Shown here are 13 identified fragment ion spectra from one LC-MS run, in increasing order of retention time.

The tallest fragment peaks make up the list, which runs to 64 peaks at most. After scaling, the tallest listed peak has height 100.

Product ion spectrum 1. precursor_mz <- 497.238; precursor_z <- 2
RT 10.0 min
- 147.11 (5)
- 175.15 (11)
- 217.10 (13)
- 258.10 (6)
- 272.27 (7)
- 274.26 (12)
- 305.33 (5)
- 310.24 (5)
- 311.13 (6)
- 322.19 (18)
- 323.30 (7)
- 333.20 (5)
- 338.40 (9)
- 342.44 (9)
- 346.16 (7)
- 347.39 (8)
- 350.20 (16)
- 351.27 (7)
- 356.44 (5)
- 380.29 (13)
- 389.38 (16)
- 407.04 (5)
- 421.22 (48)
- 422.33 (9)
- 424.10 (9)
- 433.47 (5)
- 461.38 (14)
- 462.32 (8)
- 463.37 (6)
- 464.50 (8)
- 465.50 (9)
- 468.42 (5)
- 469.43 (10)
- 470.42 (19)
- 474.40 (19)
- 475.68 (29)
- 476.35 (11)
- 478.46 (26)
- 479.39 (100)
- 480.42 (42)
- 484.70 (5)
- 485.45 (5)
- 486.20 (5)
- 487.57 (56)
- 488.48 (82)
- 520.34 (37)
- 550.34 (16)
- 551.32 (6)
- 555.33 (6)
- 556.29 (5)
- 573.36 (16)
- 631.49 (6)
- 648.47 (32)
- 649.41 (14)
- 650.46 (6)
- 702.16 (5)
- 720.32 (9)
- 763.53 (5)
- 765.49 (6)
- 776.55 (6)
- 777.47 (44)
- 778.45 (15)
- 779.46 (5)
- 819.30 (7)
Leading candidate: TDEQVM(ox)VR (high)
What each peak is: 175.15 (y_1), 217.10 (b_2), 274.26 (y_2), 346.16 (b_3), 389.38 (y_6^2), 421.22 (y_3), 422.33 (y_3 13C), 488.48 (p-H2O^2), 520.34 (y_4), 555.33 (b_5-H2O), 573.36 (b_5), 631.49 (y_5-NH3), 648.47 (y_5), 649.41 (y_5 13C), 720.32 (b_6), 777.47 (y_6), 778.45 (y_6 13C), 819.30 (b_7)

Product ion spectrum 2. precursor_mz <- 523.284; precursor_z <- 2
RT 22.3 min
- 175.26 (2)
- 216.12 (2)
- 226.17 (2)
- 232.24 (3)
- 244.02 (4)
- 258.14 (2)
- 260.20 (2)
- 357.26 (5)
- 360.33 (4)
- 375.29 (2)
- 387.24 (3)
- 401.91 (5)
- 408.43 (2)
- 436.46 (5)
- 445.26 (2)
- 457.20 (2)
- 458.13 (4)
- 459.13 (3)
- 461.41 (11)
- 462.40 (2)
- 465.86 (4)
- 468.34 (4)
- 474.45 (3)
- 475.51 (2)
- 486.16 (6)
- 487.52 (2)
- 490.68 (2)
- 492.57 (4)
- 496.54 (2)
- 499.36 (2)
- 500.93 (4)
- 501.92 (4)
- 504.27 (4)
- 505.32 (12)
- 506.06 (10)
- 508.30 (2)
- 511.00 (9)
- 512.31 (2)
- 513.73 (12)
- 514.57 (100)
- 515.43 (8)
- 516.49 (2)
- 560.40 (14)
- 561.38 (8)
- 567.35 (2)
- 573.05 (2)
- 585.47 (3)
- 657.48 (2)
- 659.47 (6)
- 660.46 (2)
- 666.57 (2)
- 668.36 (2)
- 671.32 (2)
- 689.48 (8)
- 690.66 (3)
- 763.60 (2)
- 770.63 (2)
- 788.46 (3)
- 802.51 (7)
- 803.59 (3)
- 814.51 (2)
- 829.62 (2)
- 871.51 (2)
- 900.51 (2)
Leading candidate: VGTEVVTQGR (high)
What each peak is: 232.24 (y_2), 360.33 (y_3), 387.24 (b_4), 461.41 (y_4), 462.40 (y_4 13C), 468.34 (b_5-H2O), 514.57 (p-H2O^2), 560.40 (y_5), 585.47 (b_6), 659.47 (y_6), 660.46 (y_6 13C), 668.36 (b_7-H2O), 788.46 (y_7)

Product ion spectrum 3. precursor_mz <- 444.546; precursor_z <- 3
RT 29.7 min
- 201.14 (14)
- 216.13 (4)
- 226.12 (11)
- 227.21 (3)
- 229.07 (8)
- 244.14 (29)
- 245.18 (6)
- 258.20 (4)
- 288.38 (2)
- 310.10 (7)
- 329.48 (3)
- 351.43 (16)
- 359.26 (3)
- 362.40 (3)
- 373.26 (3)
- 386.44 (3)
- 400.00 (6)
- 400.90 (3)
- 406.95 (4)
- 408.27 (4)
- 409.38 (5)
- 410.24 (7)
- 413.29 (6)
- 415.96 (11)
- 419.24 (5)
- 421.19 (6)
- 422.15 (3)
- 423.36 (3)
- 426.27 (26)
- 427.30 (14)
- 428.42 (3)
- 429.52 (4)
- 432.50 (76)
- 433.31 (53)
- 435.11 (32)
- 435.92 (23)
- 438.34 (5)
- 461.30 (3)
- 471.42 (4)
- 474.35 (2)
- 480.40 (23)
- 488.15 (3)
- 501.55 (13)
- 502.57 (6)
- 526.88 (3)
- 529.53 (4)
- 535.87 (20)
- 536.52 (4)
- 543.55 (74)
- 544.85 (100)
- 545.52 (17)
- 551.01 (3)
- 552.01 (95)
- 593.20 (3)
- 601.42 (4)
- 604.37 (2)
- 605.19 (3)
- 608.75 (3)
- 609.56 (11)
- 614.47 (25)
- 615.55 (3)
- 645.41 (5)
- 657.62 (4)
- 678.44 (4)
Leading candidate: NEEEEARDALR (high)
What each peak is: 216.13 (a_2), 226.12 (b_2-H2O), 244.14 (b_2), 351.43 (y_6^2), 359.26 (y_3), 373.26 (b_3), 415.96 (y_7^2), 474.35 (y_4), 480.40 (y_8^2), 535.87 (y_9-H2O^2), 544.85 (y_9^2), 609.56 (y_10^2)

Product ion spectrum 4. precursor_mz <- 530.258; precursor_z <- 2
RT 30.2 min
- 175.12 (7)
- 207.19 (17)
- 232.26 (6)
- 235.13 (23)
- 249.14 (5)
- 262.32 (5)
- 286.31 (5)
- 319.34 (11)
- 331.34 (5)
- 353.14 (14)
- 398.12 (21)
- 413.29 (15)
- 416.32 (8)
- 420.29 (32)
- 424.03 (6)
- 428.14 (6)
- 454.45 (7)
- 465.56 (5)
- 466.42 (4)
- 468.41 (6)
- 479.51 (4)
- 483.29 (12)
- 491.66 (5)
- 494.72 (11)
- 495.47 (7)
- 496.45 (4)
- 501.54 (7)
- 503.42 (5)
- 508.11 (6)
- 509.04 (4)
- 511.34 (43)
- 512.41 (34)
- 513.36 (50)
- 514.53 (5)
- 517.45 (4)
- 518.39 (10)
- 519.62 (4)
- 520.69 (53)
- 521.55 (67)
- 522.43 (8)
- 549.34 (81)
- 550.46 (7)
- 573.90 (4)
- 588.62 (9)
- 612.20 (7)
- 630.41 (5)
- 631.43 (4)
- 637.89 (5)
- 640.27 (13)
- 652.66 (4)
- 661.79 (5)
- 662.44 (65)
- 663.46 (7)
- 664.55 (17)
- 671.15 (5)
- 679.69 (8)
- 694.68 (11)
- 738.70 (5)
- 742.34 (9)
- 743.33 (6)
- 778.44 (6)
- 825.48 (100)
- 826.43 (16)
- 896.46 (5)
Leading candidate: YAYIETSGR (high)
What each peak is: 175.12 (y_1), 207.19 (a_2), 232.26 (y_2), 235.13 (b_2), 319.34 (y_3), 398.12 (b_3), 413.29 (y_7^2), 420.29 (y_4), 483.29 (a_4), 511.34 (b_4), 521.55 (p-H2O^2), 549.34 (y_5), 550.46 (y_5 13C), 640.27 (b_5), 662.44 (y_6), 663.46 (y_6 13C), 825.48 (y_7), 826.43 (y_7 13C), 896.46 (y_8)

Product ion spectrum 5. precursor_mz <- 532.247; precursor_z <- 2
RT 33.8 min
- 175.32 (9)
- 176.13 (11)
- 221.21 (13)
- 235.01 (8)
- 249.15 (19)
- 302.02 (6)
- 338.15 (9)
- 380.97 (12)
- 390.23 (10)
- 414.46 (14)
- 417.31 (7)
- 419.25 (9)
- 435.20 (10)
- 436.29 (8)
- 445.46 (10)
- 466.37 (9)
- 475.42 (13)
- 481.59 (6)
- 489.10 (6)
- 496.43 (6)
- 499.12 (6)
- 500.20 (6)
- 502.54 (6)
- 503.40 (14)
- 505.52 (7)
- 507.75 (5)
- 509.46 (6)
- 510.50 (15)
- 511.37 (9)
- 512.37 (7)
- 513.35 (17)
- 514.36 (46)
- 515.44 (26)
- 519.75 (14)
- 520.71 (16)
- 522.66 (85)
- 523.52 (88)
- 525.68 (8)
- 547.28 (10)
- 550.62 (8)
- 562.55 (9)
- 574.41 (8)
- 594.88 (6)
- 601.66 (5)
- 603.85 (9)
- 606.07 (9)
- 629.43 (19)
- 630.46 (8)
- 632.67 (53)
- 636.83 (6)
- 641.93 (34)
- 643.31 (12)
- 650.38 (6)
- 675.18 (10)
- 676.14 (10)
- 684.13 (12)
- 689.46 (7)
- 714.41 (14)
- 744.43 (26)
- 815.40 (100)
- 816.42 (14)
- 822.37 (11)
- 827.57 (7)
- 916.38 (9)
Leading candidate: FTADYQYR (high)
What each peak is: 175.32 (y_1), 221.21 (a_2), 249.15 (b_2), 338.15 (y_2), 417.31 (b_4-H2O), 435.20 (b_4), 466.37 (y_3), 523.52 (p-H2O^2), 629.43 (y_4), 630.46 (y_4 13C), 744.43 (y_5), 815.40 (y_6), 816.42 (y_6 13C), 916.38 (y_7)

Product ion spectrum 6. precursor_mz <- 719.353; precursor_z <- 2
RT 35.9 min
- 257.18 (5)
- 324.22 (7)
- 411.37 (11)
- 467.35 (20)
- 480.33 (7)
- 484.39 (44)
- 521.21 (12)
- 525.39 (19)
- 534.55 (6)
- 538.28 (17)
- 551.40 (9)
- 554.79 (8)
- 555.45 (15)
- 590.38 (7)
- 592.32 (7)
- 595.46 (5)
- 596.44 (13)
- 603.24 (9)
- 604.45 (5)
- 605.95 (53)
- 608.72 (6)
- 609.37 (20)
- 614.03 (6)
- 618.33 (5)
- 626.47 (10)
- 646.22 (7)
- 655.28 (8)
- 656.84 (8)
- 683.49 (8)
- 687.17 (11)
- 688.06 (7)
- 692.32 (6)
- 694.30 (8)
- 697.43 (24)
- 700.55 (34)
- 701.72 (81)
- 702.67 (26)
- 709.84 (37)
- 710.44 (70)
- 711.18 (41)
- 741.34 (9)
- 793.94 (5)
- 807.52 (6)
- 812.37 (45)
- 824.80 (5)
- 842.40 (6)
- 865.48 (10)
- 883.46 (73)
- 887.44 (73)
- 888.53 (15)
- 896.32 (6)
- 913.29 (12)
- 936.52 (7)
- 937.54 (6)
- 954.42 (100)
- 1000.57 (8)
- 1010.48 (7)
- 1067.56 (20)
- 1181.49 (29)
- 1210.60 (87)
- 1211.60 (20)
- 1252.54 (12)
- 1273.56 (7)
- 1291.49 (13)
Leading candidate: NAANLAADTANTYK (high)
What each peak is: 257.18 (b_3), 411.37 (y_3), 467.35 (b_5-NH3), 484.39 (b_5), 525.39 (y_4), 534.55 (y_10^2), 538.28 (b_6-NH3), 555.45 (b_6), 596.44 (y_5), 609.37 (b_7-NH3), 626.47 (b_7), 697.43 (y_6), 710.44 (p-H2O^2), 741.34 (b_8), 812.37 (y_7), 842.40 (b_9), 865.48 (y_8-H2O), 883.46 (y_8), 896.32 (b_10-NH3), 913.29 (b_10), 936.52 (y_9-H2O), 954.42 (y_9), 1010.48 (b_11-NH3), 1067.56 (y_10), 1181.49 (y_11), 1252.54 (y_12), 1273.56 (b_13-H2O), 1291.49 (b_13)

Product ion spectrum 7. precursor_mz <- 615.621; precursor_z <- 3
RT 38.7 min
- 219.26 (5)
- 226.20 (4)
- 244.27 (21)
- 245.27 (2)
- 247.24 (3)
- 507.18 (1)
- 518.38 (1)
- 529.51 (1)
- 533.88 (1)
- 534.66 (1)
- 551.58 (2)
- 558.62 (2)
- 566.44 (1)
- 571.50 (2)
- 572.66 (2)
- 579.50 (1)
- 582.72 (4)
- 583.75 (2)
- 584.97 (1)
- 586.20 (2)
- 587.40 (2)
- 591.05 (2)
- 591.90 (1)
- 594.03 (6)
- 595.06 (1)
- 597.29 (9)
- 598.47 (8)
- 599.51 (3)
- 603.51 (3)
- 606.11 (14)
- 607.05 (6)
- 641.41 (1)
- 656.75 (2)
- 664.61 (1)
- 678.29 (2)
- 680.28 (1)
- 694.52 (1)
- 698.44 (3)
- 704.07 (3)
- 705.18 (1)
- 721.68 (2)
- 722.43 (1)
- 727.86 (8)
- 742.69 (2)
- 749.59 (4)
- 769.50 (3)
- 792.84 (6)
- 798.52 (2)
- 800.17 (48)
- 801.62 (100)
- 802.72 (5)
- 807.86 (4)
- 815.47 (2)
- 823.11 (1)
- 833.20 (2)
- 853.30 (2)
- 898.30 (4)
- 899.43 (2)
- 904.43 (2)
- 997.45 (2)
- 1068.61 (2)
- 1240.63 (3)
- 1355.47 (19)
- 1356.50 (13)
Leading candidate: FVDGDAVEAGGYHPADPK (high)
What each peak is: 219.26 (a_2), 226.20 (y_2-H2O), 244.27 (y_2), 247.24 (b_2), 571.50 (y_11^2), 742.69 (y_15^2), 800.17 (y_16^2), 801.62 (b_16^2), 1240.63 (y_12)

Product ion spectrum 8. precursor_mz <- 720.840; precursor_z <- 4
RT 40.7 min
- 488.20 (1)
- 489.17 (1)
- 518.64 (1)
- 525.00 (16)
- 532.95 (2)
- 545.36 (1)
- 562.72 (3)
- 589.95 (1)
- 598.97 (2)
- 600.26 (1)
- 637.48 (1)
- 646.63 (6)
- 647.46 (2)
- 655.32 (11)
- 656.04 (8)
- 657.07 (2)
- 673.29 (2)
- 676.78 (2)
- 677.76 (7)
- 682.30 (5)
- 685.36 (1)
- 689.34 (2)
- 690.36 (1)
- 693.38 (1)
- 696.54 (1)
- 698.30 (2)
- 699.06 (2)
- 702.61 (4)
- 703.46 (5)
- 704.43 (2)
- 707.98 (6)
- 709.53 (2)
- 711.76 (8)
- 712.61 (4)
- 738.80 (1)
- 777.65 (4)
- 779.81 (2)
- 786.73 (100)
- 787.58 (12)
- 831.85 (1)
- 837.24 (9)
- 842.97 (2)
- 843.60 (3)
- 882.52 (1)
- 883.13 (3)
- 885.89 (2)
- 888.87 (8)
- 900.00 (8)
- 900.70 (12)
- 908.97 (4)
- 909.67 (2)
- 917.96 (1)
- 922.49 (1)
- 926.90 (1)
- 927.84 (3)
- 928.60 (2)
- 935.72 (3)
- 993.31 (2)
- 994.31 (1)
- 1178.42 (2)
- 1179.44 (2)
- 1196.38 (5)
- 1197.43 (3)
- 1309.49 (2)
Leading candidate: VGSEGDYESSANLPGQDHTYQGLKEAK (fairly high)
What each peak is: 525.00 (y_14^3), 655.32 (b_13^2), 786.73 (y_14^2), 837.24 (b_8), 842.97 (y_15^2), 900.00 (y_16^2), 927.84 (y_26^3), 935.72 (y_17^2), 993.31 (b_10-H2O), 994.31 (b_10-H2O 13C), 1179.44 (b_12-NH3), 1196.38 (b_12), 1197.43 (b_12 13C)

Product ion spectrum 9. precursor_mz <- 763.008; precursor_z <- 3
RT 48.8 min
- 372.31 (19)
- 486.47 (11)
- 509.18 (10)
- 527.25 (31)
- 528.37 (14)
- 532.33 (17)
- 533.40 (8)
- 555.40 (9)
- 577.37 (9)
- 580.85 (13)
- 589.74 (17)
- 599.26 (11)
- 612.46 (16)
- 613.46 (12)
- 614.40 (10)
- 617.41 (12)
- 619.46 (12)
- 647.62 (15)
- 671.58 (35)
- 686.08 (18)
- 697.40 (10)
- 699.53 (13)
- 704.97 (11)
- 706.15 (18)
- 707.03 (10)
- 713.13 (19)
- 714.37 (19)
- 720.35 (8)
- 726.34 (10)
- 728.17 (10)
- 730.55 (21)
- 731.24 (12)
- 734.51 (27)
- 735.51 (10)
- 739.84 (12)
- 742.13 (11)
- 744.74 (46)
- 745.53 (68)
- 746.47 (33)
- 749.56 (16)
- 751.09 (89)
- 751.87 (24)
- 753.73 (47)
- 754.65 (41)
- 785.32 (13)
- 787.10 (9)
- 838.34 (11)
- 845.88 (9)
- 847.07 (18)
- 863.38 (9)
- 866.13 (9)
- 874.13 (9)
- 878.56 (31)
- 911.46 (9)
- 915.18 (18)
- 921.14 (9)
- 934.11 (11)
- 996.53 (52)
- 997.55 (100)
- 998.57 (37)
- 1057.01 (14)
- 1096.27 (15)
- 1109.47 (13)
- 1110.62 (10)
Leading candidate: SGTTTFTANDIGEEEDSPM(ox)IR (fairly high)
What each peak is: 532.33 (y_4), 555.40 (b_11^2), 577.37 (b_6-H2O), 589.74 (y_10^2), 619.46 (y_5), 713.13 (b_14^2), 734.51 (y_6), 735.51 (y_6 13C), 847.07 (y_15^2), 863.38 (y_7), 878.56 (b_17^2), 996.53 (b_10), 1057.01 (b_20^2), 1109.47 (b_11), 1110.62 (b_11 13C)

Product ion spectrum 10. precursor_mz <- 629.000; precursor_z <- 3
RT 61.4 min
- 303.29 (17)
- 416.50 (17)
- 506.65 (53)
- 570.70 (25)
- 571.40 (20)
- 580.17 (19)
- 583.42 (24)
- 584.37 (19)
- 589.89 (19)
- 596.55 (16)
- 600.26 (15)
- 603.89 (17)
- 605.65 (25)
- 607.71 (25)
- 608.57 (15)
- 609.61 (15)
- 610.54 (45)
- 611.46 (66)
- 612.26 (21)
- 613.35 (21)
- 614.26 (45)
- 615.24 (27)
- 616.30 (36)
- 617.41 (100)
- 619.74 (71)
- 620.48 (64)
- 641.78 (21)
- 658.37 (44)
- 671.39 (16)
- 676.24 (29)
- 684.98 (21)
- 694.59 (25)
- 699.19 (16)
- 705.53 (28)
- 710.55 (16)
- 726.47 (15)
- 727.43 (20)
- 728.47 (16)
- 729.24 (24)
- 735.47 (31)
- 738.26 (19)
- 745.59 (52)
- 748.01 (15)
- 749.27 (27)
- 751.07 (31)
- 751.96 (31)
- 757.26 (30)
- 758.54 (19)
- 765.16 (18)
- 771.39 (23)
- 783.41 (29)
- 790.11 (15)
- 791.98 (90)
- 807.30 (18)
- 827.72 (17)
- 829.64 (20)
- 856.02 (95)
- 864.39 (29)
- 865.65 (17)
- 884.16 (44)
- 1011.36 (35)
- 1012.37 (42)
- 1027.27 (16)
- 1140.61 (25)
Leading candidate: LNNQLSIEDLSNQIQR (fairly high)
What each peak is: 303.29 (y_2), 570.70 (b_10^2), 583.42 (b_5), 614.26 (b_11^2), 658.37 (y_5), 671.39 (b_12^2), 726.47 (b_13-H2O^2), 727.43 (y_6-H2O), 735.47 (b_13^2), 745.59 (y_6), 783.41 (b_7), 791.98 (b_14^2), 829.64 (y_14^2), 856.02 (b_15^2), 1140.61 (b_10)

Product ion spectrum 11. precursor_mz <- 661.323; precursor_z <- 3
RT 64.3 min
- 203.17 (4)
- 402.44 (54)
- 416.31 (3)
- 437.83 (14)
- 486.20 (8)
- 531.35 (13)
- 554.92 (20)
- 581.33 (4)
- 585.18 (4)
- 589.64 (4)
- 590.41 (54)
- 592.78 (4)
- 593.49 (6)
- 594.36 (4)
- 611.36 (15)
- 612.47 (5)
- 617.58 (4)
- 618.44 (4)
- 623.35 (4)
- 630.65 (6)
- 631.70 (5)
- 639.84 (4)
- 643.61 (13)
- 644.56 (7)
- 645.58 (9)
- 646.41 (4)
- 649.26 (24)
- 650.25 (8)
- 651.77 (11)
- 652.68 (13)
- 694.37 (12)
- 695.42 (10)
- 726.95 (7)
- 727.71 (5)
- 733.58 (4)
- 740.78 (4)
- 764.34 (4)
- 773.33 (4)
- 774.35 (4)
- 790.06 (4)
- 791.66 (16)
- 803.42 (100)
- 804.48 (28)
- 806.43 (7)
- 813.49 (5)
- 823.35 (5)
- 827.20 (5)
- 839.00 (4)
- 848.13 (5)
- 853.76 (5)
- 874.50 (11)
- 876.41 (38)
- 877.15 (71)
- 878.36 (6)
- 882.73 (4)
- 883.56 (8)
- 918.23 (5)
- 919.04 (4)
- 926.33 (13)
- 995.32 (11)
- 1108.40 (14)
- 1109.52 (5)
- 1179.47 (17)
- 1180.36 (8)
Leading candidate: AGDIEYDSSGLAPLNNFAK (fairly high)
What each peak is: 402.44 (y_7^2), 437.83 (y_8^2), 486.20 (b_5), 554.92 (b_11^2), 581.33 (b_12-H2O^2), 590.41 (b_12^2), 649.26 (b_6), 650.25 (b_6 13C), 764.34 (b_7), 803.42 (y_7), 804.48 (y_7 13C), 813.49 (y_15^2), 823.35 (a_8), 874.50 (y_8), 995.32 (b_10), 1108.40 (b_11), 1109.52 (b_11 13C), 1179.47 (b_12), 1180.36 (b_12 13C)

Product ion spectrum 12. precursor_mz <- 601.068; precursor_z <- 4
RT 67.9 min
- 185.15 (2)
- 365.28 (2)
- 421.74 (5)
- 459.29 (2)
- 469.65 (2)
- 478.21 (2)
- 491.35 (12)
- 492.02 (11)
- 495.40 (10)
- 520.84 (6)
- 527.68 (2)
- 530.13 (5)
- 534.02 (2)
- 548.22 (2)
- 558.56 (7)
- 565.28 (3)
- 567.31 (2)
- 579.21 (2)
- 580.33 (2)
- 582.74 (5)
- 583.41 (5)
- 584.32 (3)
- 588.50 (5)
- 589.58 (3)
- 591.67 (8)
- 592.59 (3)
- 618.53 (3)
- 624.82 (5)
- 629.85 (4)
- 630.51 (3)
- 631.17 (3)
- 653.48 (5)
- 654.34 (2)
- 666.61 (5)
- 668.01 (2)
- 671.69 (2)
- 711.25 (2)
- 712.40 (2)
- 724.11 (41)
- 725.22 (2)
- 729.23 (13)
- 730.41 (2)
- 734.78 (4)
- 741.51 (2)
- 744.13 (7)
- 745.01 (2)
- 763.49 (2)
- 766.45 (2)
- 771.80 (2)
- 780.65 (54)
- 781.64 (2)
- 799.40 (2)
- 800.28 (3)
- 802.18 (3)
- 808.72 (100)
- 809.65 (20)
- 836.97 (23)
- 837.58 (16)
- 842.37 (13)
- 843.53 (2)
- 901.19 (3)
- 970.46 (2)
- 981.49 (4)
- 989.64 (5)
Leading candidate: ISSLEAQLLDAQELANEETKAK (fairly high)
Organism: Magallana gigas
What each peak is: 530.13 (b_5), 711.25 (b_7-H2O), 724.11 (y_13^2), 729.23 (b_7), 730.41 (b_7 13C), 780.65 (y_14^2), 836.97 (y_15^2), 842.37 (b_8), 843.53 (b_8 13C)

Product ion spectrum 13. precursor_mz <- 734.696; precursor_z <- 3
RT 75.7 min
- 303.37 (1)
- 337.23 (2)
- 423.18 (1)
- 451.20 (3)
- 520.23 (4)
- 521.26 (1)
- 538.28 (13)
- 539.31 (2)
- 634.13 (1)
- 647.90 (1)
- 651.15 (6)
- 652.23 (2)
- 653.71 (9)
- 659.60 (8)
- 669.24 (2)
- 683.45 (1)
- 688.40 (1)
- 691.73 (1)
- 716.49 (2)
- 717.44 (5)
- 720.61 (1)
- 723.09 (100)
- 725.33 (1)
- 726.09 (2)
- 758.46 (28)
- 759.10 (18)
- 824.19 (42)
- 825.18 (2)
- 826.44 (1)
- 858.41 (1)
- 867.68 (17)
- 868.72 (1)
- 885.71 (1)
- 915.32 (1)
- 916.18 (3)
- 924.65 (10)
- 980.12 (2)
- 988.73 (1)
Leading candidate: EPQNSMPDVVIWMISGDKR (fairly high)
What each peak is: 337.23 (b_3-H2O), 451.20 (b_4-H2O), 538.28 (b_5-H2O), 653.71 (y_17-H2O^3 or y_17-NH3^3), 659.60 (y_17^3), 669.24 (b_6-H2O), 758.46 (y_13^2), 824.19 (y_14^2), 867.68 (y_15^2), 924.65 (y_16^2)

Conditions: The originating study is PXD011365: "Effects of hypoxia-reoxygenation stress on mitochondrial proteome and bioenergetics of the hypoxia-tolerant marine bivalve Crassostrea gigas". Sample source (organism): Magallana gigas. Experimental condition: material: gill mitochondria. Enzymatic digestion was performed using trypsin. Acquired with CID fragmentation. Expect fragment mass errors of up to 0.5 m/z.